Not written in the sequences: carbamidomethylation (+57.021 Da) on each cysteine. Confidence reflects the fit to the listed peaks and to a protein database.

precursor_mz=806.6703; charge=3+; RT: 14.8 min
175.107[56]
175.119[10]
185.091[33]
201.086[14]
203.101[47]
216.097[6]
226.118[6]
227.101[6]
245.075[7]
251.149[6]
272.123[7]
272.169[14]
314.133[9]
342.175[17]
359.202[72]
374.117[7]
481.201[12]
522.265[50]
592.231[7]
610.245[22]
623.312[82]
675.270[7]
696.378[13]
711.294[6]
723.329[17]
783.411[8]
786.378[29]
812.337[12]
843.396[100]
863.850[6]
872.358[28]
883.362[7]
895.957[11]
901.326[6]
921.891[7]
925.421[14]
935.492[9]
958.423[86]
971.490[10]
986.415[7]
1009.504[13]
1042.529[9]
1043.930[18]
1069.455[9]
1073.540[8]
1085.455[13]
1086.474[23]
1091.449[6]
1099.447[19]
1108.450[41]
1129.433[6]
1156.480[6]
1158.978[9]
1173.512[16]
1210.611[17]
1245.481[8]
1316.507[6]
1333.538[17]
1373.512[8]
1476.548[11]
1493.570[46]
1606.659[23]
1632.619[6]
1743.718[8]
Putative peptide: TTEDEVHICCSQDGYTYPSR (prob. 99%)
Mass error: -0.4 ppm
Explained intensity: 80%
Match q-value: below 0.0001
Fragment annotation:
175.107[56] a2
175.119[10] y1
185.091[33] b2-H2O
201.086[14] ?
203.101[47] b2
216.097[6] internal-SQ
226.118[6] ?
227.101[6] ?
245.075[7] internal-ED
251.149[6] internal-HI
272.123[7] ?
272.169[14] ?
314.133[9] b3-H2O
342.175[17] y3-NH3
359.202[72] y3
374.117[7] internal-EDE
481.201[12] internal-DEVH
522.265[50] y4
592.231[7] ?
610.245[22] ?
623.312[82] y5
675.270[7] ?
696.378[13] ?
711.294[6] ?
723.329[17] ?
783.411[8] ?
786.378[29] y6
812.337[12] b7
843.396[100] y7
863.850[6] y14-NH3++
872.358[28] y14++
883.362[7] ?
895.957[11] ?
901.326[6] ?
921.891[7] y15++
925.421[14] b8
935.492[9] ?
958.423[86] y8
971.490[10] ?
986.415[7] y16++
1009.504[13] ?
1042.529[9] ?
1043.930[18] y17++
1069.455[9] y9-NH3
1073.540[8] ?
1085.455[13] b9
1086.474[23] y9
1091.449[6] ?
1099.447[19] y18-H2O++
1108.450[41] y18++
1129.433[6] ?
1156.480[6] y10-NH3
1158.978[9] y19++
1173.512[16] y10
1210.611[17] ?
1245.481[8] b10
1316.507[6] y11-NH3
1333.538[17] y11
1373.512[8] ?
1476.548[11] y12-NH3
1493.570[46] y12
1606.659[23] y13
1632.619[6] b14
1743.718[8] y14

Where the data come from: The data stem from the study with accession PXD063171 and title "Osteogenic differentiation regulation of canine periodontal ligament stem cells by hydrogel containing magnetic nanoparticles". Species of origin: Canis lupus lupus. Enzyme used for proteolysis: trypsin. The instrument used was Q Exactive.